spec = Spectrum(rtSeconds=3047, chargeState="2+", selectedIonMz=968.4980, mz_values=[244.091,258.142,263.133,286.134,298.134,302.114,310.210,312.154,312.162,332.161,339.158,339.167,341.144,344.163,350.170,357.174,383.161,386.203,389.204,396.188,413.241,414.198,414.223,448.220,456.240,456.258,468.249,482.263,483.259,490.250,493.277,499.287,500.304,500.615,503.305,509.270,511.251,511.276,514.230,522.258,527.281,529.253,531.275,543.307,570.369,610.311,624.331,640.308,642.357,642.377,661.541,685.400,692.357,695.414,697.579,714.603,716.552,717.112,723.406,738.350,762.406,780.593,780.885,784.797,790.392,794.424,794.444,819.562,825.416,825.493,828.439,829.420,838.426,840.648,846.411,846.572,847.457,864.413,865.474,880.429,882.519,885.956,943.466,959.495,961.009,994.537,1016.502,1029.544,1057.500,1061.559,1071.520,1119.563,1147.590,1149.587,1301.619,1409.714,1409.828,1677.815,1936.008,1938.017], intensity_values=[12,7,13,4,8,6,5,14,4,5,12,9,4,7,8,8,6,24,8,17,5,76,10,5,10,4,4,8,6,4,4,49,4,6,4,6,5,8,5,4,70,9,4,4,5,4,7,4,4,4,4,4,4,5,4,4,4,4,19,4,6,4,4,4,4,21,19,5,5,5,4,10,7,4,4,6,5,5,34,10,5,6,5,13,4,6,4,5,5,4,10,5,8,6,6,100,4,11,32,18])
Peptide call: GADGLIPVAAGAGGHAGTLSPF
Match confidence: confident
Formula: C86H134N24O27 | Calculated mass: 1934.9850 Da | Precursor mass error: -1.8 ppm | Explained intensity: 52% | Backbone bonds with an ion: 12 of 21 | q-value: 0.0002 | Observed mass: 1934.981 Da | Peptide ends: one end was not made by the enzyme
Peaks accounted for: b3 244.091, internal IPV 310.210, y3-H2O 332.161, y3 350.170, internal ADGL 357.174, a5 386.203, b5-H2O 396.188, b5 414.198, a6 499.287, b6-H2O 509.270, b6 527.281, b7 624.331, y7 692.357, b8 723.406, b9 794.444, b20-H2O²⁺ 828.439, y8 829.420, b10-H2O 847.457, b10 865.474, b21²⁺ 885.956, y10 943.466, precursor-H2O²⁺ 959.495, y12 1071.520, y16 1409.714

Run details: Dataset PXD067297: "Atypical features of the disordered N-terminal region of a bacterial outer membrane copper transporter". The biological source of the sample is Caulobacter vibrioides NA1000. Sample details: strain: NA1000; medium: PYE. The digesting enzyme was trypsin. The mass spectrometer used for acquisition was timsTOF Pro.